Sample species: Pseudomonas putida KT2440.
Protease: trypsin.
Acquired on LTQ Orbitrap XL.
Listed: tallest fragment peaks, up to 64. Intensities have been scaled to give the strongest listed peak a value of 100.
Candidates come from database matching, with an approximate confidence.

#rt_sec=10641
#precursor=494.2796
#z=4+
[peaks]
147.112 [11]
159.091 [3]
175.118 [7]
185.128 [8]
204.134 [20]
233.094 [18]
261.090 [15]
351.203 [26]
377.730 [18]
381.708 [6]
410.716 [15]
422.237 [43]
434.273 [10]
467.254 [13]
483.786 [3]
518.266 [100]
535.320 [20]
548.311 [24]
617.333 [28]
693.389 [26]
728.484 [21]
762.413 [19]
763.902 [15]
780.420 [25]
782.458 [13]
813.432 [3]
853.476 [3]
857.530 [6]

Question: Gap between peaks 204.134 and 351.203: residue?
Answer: Spacing 147.069 -> phenylalanine (F), residue mass 147.068.

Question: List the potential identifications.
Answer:
#1 RPKEASILAEVSGTIAFGK (secure, 99%)

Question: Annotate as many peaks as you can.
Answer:
ion	m/z
y1	147.112
int LA	185.128
y2	204.134
y3	351.203
y8-18^2	381.708
y4	422.237
b9^2	483.786
y5	535.320
b10^2	548.311
y7	693.389
y8-18	762.413
y8	780.420
b7	782.458

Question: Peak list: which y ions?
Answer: y1, y2, y3, y4, y5, y7 and y8.

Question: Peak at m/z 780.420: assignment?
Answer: The ion at m/z 780.420 is y8, corresponding to the last 8 residues (SGTIAFGK), charge 1+.